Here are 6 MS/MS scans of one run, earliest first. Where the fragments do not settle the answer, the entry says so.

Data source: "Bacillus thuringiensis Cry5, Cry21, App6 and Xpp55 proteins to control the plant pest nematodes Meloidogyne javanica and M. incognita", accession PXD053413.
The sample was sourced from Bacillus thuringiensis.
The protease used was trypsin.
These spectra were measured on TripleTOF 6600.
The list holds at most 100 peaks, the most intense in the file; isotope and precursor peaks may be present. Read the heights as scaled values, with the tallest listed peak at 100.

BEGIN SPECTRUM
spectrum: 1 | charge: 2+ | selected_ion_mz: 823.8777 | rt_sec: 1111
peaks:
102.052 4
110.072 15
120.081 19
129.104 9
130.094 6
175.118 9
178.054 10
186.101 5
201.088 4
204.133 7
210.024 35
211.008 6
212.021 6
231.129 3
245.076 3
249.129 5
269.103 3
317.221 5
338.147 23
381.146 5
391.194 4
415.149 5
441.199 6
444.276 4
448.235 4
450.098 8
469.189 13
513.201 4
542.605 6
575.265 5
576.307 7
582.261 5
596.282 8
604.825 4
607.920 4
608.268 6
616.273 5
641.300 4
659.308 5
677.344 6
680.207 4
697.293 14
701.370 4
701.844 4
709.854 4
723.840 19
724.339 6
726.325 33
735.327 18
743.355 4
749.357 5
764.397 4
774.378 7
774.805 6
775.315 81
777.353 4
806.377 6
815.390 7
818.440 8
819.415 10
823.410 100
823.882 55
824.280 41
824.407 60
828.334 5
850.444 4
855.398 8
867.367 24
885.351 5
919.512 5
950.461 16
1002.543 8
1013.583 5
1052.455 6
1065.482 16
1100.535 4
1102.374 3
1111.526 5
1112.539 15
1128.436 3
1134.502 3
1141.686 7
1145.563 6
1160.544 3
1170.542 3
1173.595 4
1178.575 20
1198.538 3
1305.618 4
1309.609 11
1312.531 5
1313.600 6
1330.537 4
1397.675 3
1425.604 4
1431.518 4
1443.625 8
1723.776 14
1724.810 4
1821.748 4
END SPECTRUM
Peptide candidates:
1. AEHMLDMGQDTTLGK [very high]
Calculated mass: 1645.7440 Da
Source protein: A0A073KFS6 (Uncharacterized protein) (yqhY, A0A9X6TSQ2)
Measured neutral mass: 1645.741 Da
Stretches of unproven order: A1-E2, Q9-D10, G14-K15
Fragment ions:
204.133 → y2 +GK
317.221 → y3 +L
819.415 → y8
950.461 → y9 +M
1065.482 → y10 +D
1178.575 → y11 +L
1309.609 → y12 +M
723.840 → y13++ +H
201.088 → b2 +AE
338.147 → b3 +H
469.189 → b4 +M
582.261 → b5 +L
697.293 → b6 +D
828.334 → b7 +M
885.351 → b8 +G
1128.436 → b10 +QD
1330.537 → b12 +TT
1443.625 → b13 +L
1160.544 → y11-H2O
1312.531 → b12-H2O
1425.604 → b13-H2O
823.882 → p++
110.072 → immonium H
724.339 → y13++ 13C

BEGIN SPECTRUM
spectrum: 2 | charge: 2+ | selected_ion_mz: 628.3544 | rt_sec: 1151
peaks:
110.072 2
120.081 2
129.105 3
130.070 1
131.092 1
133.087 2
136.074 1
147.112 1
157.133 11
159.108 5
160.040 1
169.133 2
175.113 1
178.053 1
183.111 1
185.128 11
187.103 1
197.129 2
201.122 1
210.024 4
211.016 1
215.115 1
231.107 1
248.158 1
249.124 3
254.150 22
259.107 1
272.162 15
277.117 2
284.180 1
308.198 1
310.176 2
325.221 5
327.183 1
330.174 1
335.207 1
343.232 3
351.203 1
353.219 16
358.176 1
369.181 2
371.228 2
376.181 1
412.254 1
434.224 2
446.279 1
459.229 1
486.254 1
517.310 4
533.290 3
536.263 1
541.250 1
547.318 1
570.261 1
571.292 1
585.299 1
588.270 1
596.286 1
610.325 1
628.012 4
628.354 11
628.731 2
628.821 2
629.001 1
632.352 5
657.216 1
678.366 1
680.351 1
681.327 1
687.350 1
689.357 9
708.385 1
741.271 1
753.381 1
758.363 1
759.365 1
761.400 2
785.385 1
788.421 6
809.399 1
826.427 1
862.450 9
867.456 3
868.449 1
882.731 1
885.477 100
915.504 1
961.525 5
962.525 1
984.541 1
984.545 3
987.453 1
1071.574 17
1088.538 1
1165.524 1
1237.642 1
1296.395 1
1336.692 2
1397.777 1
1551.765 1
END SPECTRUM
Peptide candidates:
1. AISVPVGDATLGR [very high]
Calculated mass: 1254.6932 Da
Source protein: ATP synthase subunit beta (atpD, Q6HAY0)
Measured neutral mass: 1254.694 Da
Stretches of unproven order: A1-I2, G7-D8, A9-R13
Fragment ions:
517.310 → y5
689.357 → y7 +GD
788.421 → y8 +V
885.477 → y9 +P
984.545 → y10 +V
1071.574 → y11 +S
185.128 → b2 +AI
272.162 → b3 +S
371.228 → b4 +V
215.115 → y2-NH3
868.449 → y9-NH3
254.150 → b3-H2O
353.219 → b4-H2O
157.133 → a2
343.232 → a4
628.354 → p++
169.133 → internal VP-CO
183.111 → internal IS-H2O
197.129 → internal VP
201.122 → internal IS

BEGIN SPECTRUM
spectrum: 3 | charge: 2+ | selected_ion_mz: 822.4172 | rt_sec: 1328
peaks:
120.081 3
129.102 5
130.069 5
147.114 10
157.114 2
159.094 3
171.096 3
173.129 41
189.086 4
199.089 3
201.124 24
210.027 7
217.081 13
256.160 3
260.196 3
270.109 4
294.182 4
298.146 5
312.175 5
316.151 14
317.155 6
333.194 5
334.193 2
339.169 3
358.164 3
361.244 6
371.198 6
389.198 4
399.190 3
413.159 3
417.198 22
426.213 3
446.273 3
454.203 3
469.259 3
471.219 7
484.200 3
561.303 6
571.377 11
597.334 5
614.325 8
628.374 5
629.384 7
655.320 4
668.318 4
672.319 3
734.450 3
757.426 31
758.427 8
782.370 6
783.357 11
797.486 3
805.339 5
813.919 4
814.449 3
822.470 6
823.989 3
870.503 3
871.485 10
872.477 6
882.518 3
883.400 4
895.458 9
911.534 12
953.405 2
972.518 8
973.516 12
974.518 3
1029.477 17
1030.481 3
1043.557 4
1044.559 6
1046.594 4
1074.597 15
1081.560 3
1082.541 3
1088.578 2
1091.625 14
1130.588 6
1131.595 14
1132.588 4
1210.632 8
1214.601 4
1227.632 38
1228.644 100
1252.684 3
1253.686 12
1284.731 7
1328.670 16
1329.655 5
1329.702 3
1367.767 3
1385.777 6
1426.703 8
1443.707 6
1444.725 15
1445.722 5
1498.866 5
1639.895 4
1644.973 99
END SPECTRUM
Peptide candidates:
1. SIDTPSATNPVDLWK [very high]
Calculated mass: 1642.8203 Da
Measured neutral mass: 1642.820 Da
Stretches of unproven order: S1-I2, T8-N9, P10-V11
Fragment ions:
147.114 → y1 +K
333.194 → y2 +W
446.273 → y3 +L
561.303 → y4 +D
757.426 → y6 +PV
972.518 → y8 +TN
1043.557 → y9 +A
1130.588 → y10 +S
1227.632 → y11 +P
614.325 → y11++
1328.670 → y12 +T
1443.707 → y13 +D
201.124 → b2 +SI
316.151 → b3 +D
417.198 → b4 +T
672.319 → b7 +PSA
129.102 → y1-H2O
1210.632 → y11-NH3
1426.703 → y13-NH3
399.190 → b4-H2O
173.129 → a2
813.919 → p-NH3++
471.219 → internal PSATN
159.094 → immonium W
317.155 → b3 13C
758.427 → y6 13C

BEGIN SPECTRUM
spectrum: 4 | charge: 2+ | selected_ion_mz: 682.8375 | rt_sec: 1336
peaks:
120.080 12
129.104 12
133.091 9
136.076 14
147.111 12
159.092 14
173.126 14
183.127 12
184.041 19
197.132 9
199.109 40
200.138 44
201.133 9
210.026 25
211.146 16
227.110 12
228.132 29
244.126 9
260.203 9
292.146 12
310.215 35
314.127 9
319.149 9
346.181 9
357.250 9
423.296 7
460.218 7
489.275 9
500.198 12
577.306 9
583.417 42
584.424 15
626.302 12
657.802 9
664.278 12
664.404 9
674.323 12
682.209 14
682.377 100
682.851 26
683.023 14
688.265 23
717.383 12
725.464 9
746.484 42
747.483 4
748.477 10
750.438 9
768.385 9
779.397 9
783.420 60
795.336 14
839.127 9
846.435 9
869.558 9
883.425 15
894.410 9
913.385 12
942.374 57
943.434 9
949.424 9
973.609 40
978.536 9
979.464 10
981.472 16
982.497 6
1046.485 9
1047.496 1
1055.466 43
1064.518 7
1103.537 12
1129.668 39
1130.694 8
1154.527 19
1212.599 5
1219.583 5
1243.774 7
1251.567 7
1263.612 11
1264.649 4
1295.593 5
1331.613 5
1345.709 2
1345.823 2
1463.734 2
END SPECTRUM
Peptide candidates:
1. LPVIFMC(cam)ENNK [very high]
Calculated mass: 1363.6628 Da
Measured neutral mass: 1363.660 Da
Stretches of unproven order: F5-M6, C7-N10
Fragment ions:
147.111 → y1 +K
664.278 → y5
942.374 → y7 +FM
1055.466 → y8 +I
1154.527 → y9 +V
1251.567 → y10 +P
626.302 → y10++
211.146 → b2 +LP
310.215 → b3 +V
423.296 → b4 +I
244.126 → y2-NH3
674.323 → p-NH3++
120.080 → immonium F

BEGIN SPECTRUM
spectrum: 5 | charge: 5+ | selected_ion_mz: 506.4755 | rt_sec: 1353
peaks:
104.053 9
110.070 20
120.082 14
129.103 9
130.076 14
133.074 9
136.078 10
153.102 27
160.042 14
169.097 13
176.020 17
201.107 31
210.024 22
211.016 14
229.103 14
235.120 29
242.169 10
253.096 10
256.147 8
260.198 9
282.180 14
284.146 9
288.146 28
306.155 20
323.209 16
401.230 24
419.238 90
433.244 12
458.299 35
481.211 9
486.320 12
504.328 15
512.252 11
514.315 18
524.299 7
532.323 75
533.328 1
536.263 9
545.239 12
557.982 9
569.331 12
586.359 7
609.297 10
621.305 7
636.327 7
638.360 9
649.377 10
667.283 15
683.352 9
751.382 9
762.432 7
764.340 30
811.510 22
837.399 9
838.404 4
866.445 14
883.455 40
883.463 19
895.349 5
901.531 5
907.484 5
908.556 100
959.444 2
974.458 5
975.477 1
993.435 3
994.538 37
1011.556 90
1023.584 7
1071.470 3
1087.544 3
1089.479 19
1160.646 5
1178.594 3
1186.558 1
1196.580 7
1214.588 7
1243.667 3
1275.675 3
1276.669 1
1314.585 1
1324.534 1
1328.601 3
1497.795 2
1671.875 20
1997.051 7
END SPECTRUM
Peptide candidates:
1. HPALIPPMPWLDHDPPKQPTLK [moderate]
2. HPALIPPMPWIDHDPPKQPTLK [very low]
Mass alone cannot separate the I and L versions.
Measured neutral mass: 2527.341 Da
Fragment ions, taking the likeliest candidate:
260.198 → y2 +LK
458.299 → y4 +PT
586.359 → y5 +Q
811.510 → y7 +PK
908.556 → y8 +P
1023.584 → y9 +D
1160.646 → y10 +H
1275.675 → y11 +D
1671.875 → y14 +PWL
1997.051 → y17 +PPM
235.120 → b2 +HP
306.155 → b3 +A
419.238 → b4 +L
532.323 → b5 +I
129.103 → y1-H2O
569.331 → y5-NH3
288.146 → b3-H2O
401.230 → b4-H2O
514.315 → b5-H2O
504.328 → a5
169.097 → internal PA
201.107 → internal PM-CO
229.103 → internal PM
253.096 → internal DH
282.180 → internal PAL
323.209 → internal PPK
512.252 → internal PWLD
764.340 → internal PWLDHD
104.053 → immonium M
110.070 → immonium H
533.328 → b5 13C
1276.669 → y11 13C

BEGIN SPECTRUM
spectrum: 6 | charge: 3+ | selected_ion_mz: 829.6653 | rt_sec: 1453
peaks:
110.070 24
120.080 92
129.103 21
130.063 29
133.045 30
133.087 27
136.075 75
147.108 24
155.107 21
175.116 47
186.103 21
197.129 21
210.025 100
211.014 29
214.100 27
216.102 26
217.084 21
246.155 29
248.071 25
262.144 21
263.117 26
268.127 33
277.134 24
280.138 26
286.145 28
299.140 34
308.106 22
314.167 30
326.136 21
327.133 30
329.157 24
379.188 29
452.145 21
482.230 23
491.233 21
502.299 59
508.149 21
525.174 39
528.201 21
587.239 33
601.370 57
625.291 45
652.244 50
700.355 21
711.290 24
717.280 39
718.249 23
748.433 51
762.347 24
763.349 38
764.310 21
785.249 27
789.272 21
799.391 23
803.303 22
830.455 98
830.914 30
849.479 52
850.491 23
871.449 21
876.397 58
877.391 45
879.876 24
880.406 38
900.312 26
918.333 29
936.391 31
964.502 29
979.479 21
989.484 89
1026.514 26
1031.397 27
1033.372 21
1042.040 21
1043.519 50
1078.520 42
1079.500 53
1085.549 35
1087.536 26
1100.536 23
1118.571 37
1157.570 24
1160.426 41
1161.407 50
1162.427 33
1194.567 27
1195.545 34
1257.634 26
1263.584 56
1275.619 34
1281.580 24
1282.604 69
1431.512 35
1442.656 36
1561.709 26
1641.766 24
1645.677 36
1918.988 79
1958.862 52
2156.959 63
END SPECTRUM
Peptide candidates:
1. C(cam)GDGYVSC(cam)FC(cam)SDDDTFVDVLR [high]
Calculated mass: 2485.9825 Da
Measured neutral mass: 2485.974 Da
Stretches of unproven order: C1-V6, S7-C10, D18-L20
Fragment ions:
175.116 → y1 +R
502.299 → y4 +DVL
601.370 → y5 +V
748.433 → y6 +F
849.479 → y7 +T
964.502 → y8 +D
1194.567 → y10 +DD
1281.580 → y11 +S
652.244 → b6
1263.584 → y11-H2O
133.045 → a1
120.080 → immonium F
136.075 → immonium Y